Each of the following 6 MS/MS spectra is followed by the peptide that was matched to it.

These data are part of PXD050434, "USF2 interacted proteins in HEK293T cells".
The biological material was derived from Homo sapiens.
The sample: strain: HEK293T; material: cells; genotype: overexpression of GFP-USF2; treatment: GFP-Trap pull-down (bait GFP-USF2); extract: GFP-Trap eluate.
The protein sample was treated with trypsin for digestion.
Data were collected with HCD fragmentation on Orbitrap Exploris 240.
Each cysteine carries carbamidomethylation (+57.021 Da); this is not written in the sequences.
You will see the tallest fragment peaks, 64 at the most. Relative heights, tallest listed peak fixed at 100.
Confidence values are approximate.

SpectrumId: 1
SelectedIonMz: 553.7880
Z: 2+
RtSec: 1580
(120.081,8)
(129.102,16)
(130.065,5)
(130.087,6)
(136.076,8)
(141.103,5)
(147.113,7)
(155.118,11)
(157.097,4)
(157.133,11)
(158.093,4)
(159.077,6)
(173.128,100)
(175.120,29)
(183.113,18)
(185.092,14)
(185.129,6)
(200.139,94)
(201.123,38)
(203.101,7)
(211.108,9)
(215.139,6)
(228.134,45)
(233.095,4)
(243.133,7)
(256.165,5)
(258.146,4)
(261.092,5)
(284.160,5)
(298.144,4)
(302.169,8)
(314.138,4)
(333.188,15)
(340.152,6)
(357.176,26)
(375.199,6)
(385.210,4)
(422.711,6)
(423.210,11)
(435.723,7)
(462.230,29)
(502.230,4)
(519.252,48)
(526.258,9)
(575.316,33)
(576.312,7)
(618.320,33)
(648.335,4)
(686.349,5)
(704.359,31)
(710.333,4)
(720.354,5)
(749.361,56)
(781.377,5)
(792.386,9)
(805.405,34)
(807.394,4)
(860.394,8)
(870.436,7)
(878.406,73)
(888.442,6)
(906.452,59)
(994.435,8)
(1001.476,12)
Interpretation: SLTTELSAER, probability 99%
Precursor mass error: -0.1 ppm
Source protein: Myosin-14 (MYH14, Q7Z406)
Explained peaks: 173.128 a2, 906.452 y8, 201.123 b2, 805.405 y7, 575.316 y5, 704.359 y6, 175.120 y1, 462.230 y4, 183.113 b2-18, 302.169 b3, 888.442 y8-18, 375.199 y3, 284.160 b3-18, 686.349 y6-18, 385.210 b4-18, 158.093 y1-17

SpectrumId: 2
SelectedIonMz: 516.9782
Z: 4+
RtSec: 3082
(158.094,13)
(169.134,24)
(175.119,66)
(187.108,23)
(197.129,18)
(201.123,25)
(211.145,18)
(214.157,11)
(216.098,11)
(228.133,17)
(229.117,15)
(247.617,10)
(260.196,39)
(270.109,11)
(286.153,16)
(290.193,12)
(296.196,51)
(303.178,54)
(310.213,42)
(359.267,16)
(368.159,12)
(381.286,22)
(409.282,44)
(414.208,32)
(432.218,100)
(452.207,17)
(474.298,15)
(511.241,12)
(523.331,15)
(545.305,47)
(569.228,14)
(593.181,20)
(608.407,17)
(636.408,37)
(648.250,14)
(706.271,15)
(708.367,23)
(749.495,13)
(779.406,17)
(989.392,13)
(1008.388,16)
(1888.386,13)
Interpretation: GPDPDSLSSQFMAYIEQR + an aluminium ion in place of three protons (+23.958 Da) (site open), probability 90%
Source protein: DISP complex protein LRCH3 (LRCH3, Q96II8)
Explained peaks: 432.218 y3, 175.119 y1, 303.178 y2, 545.305 y4, 414.208 y3-18, 201.123 internal SL, 708.367 y5, 593.181 b6, 779.406 y6, 1008.388 b10, 286.153 y2-17, 158.094 y1-17, 270.109 b3, 216.098 internal SQ

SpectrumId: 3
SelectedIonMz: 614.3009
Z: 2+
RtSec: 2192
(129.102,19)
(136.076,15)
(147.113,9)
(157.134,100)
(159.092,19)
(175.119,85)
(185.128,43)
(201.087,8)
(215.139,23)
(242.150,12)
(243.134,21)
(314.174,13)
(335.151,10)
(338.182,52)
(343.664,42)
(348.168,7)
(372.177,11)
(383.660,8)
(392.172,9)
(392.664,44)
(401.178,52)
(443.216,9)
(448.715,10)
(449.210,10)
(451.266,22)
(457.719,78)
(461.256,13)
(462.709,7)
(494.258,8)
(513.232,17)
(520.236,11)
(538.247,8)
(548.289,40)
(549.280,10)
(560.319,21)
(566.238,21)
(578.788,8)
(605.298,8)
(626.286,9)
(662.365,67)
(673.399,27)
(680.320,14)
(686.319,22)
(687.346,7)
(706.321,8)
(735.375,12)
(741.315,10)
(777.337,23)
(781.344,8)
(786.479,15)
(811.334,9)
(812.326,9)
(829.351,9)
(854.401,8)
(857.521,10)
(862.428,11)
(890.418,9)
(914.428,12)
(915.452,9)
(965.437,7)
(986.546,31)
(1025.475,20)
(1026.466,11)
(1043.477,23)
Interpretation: ALELDPNLYR + an aluminium ion in place of three protons (+23.958 Da) (site open), probability 90%
Explained peaks: 157.134 a2, 175.119 y1, 457.719 y7(2+), 662.365 y5, 401.178 y6(2+), 338.182 y2, 392.664 y6-17(2+), 185.128 b2, 548.289 y4-17, 1043.477 y8, 215.139 internal LE-28, 777.337 b7, 451.266 y3, 243.134 internal LE, 566.238 b5, 1025.475 y8-18, 513.232 y8-18(2+), 136.076 immonium Y, 314.174 b3, 914.428 y7, 862.428 a8, 449.210 y7-17(2+), 448.715 y7-18(2+), 392.172 y6-18(2+), 890.418 b8, 605.298 parent-18(2+), 538.247 a5, 578.788 y9(2+)

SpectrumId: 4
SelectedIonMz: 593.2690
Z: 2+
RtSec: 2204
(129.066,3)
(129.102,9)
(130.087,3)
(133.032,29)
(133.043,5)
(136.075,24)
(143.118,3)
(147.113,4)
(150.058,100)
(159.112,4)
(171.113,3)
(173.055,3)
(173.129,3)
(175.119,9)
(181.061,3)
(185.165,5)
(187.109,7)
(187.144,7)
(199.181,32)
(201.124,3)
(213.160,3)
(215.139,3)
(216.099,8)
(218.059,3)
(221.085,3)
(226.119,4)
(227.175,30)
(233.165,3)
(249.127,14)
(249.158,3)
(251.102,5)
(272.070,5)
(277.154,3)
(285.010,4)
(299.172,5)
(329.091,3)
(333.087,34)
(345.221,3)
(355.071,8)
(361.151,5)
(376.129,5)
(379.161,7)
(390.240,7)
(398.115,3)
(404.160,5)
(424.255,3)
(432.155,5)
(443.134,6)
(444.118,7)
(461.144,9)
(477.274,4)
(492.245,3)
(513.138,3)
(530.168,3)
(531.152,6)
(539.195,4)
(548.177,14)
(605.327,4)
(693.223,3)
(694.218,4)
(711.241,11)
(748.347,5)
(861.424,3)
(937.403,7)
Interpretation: ILYSQCGDVM, probability 99%
Precursor mass error: +2.4 ppm
Explained peaks: 150.058 y1, 333.087 internal CGD, 199.181 a2, 227.175 b2, 136.075 immonium Y, 249.127 y2, 461.144 internal QCGD, 216.099 internal SQ, 937.403 b8, 379.161 internal YSQ, 390.240 b3, 376.129 internal SQC, 361.151 internal YSQ-18, 251.102 internal YS, 432.155 internal CGDV, 133.043 immonium C(cam), 748.347 b6-17, 477.274 b4, 605.327 b5, 539.195 internal YSQC, 218.059 internal CG, 277.154 internal LY, 173.055 internal GD, 249.158 internal LY-28, 492.245 internal LYSQ

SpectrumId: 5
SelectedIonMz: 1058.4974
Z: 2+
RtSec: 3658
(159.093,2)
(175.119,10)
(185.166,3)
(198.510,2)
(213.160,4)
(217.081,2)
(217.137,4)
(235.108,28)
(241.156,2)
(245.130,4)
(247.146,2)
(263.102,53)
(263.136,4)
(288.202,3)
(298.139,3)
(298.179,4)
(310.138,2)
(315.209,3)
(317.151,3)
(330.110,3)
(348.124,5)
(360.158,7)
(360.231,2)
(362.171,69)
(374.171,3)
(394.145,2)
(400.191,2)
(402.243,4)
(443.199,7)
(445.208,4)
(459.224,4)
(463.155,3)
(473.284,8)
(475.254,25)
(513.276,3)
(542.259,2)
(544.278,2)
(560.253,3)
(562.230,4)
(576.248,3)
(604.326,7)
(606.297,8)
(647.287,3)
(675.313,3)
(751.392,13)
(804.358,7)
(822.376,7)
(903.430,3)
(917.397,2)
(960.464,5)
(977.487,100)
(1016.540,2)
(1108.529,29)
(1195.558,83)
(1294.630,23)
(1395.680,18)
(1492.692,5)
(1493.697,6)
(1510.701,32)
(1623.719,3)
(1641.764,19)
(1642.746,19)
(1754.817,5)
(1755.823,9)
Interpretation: DFVLMDTVSMPEFMANLR, probability 99%
Precursor mass error: -1.7 ppm
Source protein: Unconventional myosin-Id (MYO1D, O94832)
Explained peaks: 977.487 y8, 1195.558 y10, 362.171 b3, 263.102 b2, 1510.701 y13, 1108.529 y9, 235.108 a2, 475.254 b4, 1294.630 y11, 1641.764 y14, 1395.680 y12, 751.392 y6, 175.119 y1, 1755.823 y15 isotope, 606.297 b5, 473.284 y4, 604.326 y5, 822.376 b7, 804.358 b7-18, 360.158 internal LMD, 1493.697 y13-17, 348.124 internal MDT, 1754.817 y15, 960.464 y8-17, 1492.692 y13-18, 402.243 y3, 213.160 internal VL, 217.137 internal LM-28, 245.130 internal LM, 330.110 internal MDT-18, 374.171 internal PEF, 903.430 b8-18, 576.248 internal PEFMA, 288.202 y2, 1623.719 y14-18, 185.166 internal VL-28, 360.231 internal FVL, 217.081 internal DT, 247.146 internal FV

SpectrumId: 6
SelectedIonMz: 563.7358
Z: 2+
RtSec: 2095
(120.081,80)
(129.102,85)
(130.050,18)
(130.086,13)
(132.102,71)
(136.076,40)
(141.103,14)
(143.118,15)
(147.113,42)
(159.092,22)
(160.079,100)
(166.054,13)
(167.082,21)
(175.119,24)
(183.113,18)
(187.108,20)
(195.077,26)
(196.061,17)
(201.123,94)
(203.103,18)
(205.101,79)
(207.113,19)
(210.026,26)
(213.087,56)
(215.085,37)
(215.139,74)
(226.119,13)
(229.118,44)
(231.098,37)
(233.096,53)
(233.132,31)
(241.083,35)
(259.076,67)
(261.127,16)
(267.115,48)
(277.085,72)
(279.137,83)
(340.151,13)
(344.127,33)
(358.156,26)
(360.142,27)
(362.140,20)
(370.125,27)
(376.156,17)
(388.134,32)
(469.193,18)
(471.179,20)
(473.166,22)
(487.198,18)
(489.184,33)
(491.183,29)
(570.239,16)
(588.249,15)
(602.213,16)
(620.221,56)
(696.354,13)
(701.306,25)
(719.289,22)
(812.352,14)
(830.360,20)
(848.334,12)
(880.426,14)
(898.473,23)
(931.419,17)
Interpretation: MTEEEVEM[Oxidation]L, probability 99%
Precursor mass error: +0.1 ppm
Source protein: Myosin light polypeptide 6 (MYL6, P60660)
Explained peaks: 279.137 y2, 205.101 a2, 215.139 y2-64, 132.102 y1, 620.221 b5, 233.096 b2, 215.085 b2-18, 344.127 b3-18, 489.184 internal TEEE, 388.134 internal EEE, 491.183 b4, 370.125 internal EEE-18, 360.142 internal TEE, 719.289 b6, 473.166 b4-18, 362.140 b3, 931.419 y8-64, 376.156 internal VEM[Oxidation], 602.213 b5-18, 261.127 y2-18, 848.334 b7